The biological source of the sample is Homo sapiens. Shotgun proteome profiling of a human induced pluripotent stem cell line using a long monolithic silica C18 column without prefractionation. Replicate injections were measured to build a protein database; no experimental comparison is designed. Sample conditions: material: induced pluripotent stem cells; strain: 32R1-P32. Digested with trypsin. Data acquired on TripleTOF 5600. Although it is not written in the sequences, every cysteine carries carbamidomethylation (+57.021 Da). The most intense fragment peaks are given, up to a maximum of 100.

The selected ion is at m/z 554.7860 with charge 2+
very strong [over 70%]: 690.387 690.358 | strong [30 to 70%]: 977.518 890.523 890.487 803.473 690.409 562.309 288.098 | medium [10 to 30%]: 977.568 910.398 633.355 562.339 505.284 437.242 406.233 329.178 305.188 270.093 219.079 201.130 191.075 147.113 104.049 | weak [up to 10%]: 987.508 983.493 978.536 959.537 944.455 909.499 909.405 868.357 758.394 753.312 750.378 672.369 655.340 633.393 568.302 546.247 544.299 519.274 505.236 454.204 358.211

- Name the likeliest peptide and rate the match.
  MSSLGAGVTSAK (prob. 99%)

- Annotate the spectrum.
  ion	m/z
y_1	147.113
b_2	219.079
b_3-H2O	288.098
y_4	406.233
y_10-NH3++	437.242
y_6-H2O	544.299
y_6	562.309
y_7	633.355
y_8-H2O	672.369
y_8	690.387
y_9	803.473
y_10	890.487
b_11-H2O	944.455
y_11	977.518

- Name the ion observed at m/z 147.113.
  What appears at m/z 147.113 is y_1, namely the last residue (K), charge 1+.

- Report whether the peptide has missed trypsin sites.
  There are none.

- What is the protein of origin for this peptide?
  Protein Jumonji (JARID2, Q92833), residues 312 to 323.